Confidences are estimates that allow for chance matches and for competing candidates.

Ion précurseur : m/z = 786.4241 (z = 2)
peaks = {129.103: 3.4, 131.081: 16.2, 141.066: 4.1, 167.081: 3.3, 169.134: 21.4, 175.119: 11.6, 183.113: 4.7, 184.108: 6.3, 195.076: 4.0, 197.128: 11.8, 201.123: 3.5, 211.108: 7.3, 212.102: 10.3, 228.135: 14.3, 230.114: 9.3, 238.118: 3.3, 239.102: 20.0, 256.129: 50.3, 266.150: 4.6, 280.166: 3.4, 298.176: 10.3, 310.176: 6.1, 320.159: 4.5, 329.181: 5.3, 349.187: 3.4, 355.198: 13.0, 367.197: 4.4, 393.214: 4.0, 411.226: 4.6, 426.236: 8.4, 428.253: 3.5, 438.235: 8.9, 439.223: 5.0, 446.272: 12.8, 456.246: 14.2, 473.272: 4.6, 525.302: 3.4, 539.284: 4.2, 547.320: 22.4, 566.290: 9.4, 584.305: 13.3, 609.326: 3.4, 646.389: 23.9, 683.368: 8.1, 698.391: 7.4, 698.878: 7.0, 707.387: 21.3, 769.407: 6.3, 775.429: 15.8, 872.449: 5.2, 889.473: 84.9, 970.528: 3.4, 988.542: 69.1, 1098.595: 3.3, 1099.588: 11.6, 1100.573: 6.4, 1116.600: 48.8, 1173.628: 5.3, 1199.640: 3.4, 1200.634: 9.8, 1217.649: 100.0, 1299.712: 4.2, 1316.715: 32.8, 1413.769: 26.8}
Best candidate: (cam)-TPVTQVNEVTGTLR
Conf.: 85%
Alternative assignments: nothing close
Calculated monoisotopic mass: 1570.8315 Da; Precursor mass error: +1.4 ppm; Backbone bonds with an ion: 11 of 13; Protein match: Large ribosomal subunit protein mL49 (MRPL49, Q13405); Residues: 135-148; Protein's organism: Homo sapiens; Observed mass: 1570.834 Da; Residues whose order the peaks leave open: G11-L13
Peak assignments:
* 131.08 = a1
* 169.13 = PV-CO internal
* 175.12 = y1
* 183.11 = VT-H2O internal
* 197.13 = PV internal
* 201.12 = VT internal
* 212.10 = TQ-H2O internal
* 228.14 = a2
* 230.11 = TQ internal
* 238.12 = b2-H2O
* 256.13 = b2
* 280.17 = PVT-H2O internal
* 298.18 = PVT internal
* 329.18 = VTQ internal
* 355.20 = b3
* 426.24 = PVTQ internal
* 428.25 = a4
* 438.24 = b4-H2O
* 446.27 = y4
* 456.25 = b4
* 525.30 = PVTQV internal
* 547.32 = y5
* 566.29 = b5-H2O
* 584.31 = b5
* 609.33 = y11(2+)
* 646.39 = y6
* 683.37 = b6
* 698.88 = y13-NH3(2+)
* 707.39 = y13(2+)
* 775.43 = y7
* 872.45 = y8-NH3
* 889.47 = y8
* 970.53 = y9-H2O
* 988.54 = y9
* 1098.60 = y10-H2O
* 1116.60 = y10
* 1199.64 = y11-H2O
* 1217.65 = y11
* 1316.72 = y12
* 1413.77 = y13

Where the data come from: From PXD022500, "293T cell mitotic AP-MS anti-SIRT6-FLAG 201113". The sample analysed here came from Homo sapiens. Sample conditions: strain: HEK293T; material: cells; treatment: paclitaxel (mitotic arrest); time: mitosis; medium: DMEM with 10% fetal bovine serum; extract: anti-FLAG immunoprecipitation, in-gel digest. Proteolytic enzyme: trypsin. Data were collected with HCD fragmentation on Q Exactive HF.